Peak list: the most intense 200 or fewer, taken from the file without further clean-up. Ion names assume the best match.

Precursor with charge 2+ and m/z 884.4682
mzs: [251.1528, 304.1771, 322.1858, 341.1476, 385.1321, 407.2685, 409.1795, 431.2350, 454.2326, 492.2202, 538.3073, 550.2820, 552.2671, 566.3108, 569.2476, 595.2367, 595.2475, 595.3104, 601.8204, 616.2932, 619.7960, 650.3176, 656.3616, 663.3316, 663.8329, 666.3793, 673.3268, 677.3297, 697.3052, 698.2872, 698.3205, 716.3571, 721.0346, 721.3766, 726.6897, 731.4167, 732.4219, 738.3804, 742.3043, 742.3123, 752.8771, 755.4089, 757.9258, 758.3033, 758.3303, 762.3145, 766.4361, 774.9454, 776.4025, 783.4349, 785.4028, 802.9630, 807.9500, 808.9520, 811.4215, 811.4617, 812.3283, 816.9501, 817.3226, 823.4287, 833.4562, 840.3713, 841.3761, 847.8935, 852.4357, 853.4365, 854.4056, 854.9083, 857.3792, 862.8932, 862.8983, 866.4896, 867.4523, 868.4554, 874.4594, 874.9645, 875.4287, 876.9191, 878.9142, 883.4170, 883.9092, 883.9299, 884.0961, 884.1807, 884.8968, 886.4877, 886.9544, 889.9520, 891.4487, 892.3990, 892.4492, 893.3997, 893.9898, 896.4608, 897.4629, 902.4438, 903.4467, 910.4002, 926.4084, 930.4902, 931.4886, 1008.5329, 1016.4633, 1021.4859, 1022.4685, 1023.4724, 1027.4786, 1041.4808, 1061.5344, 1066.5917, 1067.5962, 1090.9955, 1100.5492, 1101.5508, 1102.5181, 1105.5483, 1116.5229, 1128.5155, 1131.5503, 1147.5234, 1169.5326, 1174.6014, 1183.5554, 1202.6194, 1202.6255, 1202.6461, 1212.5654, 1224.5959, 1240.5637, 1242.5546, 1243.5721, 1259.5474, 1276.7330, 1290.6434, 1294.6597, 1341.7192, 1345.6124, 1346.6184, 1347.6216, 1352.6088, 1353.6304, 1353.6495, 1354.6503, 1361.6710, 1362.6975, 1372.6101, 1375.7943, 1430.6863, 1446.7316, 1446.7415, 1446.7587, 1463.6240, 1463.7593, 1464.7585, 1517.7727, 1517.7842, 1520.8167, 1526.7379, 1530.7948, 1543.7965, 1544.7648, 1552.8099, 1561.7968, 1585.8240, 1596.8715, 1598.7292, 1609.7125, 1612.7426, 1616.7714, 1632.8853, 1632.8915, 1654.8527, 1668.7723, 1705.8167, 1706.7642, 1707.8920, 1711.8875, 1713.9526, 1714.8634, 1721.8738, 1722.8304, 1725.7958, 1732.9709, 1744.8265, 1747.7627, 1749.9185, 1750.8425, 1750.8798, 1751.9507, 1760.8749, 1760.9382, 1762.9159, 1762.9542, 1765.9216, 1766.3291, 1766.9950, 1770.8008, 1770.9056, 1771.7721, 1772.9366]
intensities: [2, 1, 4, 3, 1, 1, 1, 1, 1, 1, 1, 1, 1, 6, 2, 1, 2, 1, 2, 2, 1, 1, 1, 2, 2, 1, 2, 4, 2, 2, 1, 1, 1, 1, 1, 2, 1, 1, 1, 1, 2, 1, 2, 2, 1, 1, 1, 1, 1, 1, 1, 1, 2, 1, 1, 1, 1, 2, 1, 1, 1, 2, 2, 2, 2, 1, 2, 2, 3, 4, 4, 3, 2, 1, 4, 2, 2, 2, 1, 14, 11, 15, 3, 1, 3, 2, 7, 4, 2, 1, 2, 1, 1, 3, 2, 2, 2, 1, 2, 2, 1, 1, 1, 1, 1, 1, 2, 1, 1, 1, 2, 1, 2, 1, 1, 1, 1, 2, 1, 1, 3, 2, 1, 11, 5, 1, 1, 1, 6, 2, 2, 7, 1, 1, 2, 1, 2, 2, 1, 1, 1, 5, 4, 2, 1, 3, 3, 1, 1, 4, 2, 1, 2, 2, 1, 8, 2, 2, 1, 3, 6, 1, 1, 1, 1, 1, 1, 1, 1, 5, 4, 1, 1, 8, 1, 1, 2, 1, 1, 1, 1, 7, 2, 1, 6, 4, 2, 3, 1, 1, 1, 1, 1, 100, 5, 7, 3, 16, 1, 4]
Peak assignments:
407.2685 → y3 +LFK
1008.5329 → y9
1202.6255 → y11 +PP
601.8204 → y11^2
1446.7415 → y13 +PF
1517.7842 → y14 +A
251.1528 → b2 +HL
322.1858 → b3 +A
566.3108 → b5 +PF
1290.6434 → b12
1361.6710 → b13 +A
811.4215 → b15^2 +LF
304.1771 → b3-H2O
Proposed sequence: HLAPFPPSSPC[+57.0215]VALFK
Confidence: very likely
Formula: C84H126N20O20S; Mass error: +2.3 ppm; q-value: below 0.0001; Precursor neutral mass: 1766.922 Da; Order not shown by the fragments: H1-L2, P4-F5, S8-V12, L14-F15

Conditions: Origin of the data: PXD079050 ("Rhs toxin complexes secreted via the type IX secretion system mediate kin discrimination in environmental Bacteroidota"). Species sampled: Chryseobacterium nematophagum. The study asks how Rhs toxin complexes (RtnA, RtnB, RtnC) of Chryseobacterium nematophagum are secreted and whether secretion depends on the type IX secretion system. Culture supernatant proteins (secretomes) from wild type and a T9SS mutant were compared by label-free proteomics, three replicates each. Experimental condition: material: culture supernatant (secreted proteins); time: overnight culture; extract: TCA precipitation. The protease used was trypsin. Run on timsTOF HT.